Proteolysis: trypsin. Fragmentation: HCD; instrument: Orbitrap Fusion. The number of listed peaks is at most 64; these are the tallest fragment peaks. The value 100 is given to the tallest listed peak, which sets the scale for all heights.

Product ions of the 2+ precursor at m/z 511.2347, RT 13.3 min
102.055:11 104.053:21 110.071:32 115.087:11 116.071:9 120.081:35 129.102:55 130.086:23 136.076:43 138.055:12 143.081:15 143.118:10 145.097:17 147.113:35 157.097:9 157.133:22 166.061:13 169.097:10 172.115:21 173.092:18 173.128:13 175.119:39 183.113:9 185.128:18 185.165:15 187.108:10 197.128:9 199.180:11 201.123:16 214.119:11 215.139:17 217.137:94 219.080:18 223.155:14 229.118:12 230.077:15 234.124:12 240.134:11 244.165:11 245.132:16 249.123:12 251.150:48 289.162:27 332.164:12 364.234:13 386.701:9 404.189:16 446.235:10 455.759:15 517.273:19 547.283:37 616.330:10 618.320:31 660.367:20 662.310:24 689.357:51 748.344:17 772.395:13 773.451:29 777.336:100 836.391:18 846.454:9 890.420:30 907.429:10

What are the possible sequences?
MLDDTAAER, 0.99

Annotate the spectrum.
102.055 imm(E), 104.053 imm(M), 175.119 y1, 217.137 a2, 245.132 b2, 332.164 a3, 446.235 y4, 547.283 y5, 662.310 y6, 777.336 y7, 890.420 y8

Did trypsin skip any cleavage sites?
No missed cleavages.

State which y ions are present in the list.
y1, y4, y5, y6, y7 and y8.

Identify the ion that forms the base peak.
Ion y7 is the peak at m/z 777.336: the last 7 residues (DDTAAER), charge 1+.

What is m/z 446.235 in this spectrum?
The signal at m/z 446.235 corresponds to y4, namely the last 4 residues (AAER), charge 1+.